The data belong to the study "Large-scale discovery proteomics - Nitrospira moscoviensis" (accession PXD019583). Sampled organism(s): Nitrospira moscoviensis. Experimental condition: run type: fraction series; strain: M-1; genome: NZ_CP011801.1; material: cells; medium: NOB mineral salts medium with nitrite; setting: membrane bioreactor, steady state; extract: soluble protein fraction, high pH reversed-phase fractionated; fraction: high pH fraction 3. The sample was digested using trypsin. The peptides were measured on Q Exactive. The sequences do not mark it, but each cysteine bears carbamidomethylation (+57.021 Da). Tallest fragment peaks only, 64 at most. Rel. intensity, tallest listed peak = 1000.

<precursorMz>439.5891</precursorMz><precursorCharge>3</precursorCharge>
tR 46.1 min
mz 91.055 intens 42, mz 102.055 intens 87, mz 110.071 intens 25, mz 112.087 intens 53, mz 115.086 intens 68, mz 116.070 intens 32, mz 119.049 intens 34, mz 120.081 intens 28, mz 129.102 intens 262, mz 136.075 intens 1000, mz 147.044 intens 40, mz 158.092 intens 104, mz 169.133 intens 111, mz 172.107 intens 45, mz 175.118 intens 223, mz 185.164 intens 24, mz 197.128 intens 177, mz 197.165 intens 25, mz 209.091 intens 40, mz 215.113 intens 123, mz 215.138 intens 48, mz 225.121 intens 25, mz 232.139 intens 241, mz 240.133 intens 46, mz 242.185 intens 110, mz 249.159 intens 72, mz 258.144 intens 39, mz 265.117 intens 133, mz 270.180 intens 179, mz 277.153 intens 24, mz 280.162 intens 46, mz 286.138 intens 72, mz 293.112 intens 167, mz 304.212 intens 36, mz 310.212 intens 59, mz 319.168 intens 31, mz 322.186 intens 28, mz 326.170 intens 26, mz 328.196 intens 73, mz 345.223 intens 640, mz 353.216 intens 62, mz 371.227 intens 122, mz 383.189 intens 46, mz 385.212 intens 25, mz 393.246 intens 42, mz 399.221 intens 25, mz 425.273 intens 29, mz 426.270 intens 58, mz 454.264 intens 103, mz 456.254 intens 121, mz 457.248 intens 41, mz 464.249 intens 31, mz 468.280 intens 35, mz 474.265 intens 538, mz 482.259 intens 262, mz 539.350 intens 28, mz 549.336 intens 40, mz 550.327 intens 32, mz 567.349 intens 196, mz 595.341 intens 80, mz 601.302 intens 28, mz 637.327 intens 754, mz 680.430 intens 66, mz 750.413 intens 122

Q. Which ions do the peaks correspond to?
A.
m/z 175.118: y1 +R
m/z 232.139: y2 +G
m/z 345.223: y3 +I
m/z 474.265: y4 +E
m/z 637.327: y5 +Y
m/z 319.168: y5++
m/z 750.413: y6 +I
m/z 242.185: b2 +IK
m/z 371.227: b3 +E
m/z 468.280: b4 +P
m/z 567.349: b5 +V
m/z 680.430: b6 +I
m/z 158.092: y1-NH3
m/z 215.113: y2-NH3
m/z 328.196: y3-NH3
m/z 456.254: y4-H2O
m/z 353.216: b3-H2O
m/z 549.336: b5-H2O
m/z 539.350: a5
m/z 169.133: internal-PV-CO
m/z 197.128: internal-PV
m/z 240.133: internal-KE-H2O
m/z 249.159: internal-IY-CO
m/z 258.144: internal-KE
m/z 265.117: internal-YE-CO
m/z 277.153: internal-IY
m/z 293.112: internal-YE
m/z 310.212: internal-PVI
m/z 326.170: internal-EPV
m/z 454.264: internal-KEPV
m/z 102.055: imm(E)
m/z 112.087: imm(R-NH3)
m/z 136.075: imm(Y)

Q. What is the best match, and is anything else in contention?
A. IKEPVIYEIGR
Est. probability: 99%

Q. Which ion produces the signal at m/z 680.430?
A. The ion b6 gives the peak at m/z 680.430; it corresponds to the first 6 residues (IKEPVI), charge 1+.

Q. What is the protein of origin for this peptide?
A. NIL domain-containing protein (NITMOv2_2401, A0A0K2GCX8), residues 15 to 25.

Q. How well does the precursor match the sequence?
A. The calculated m/z is 439.5906, so the error is -3.4 ppm.

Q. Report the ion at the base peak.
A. The identity of the m/z 136.075 peak is imm(Y): the immonium ion of tyrosine.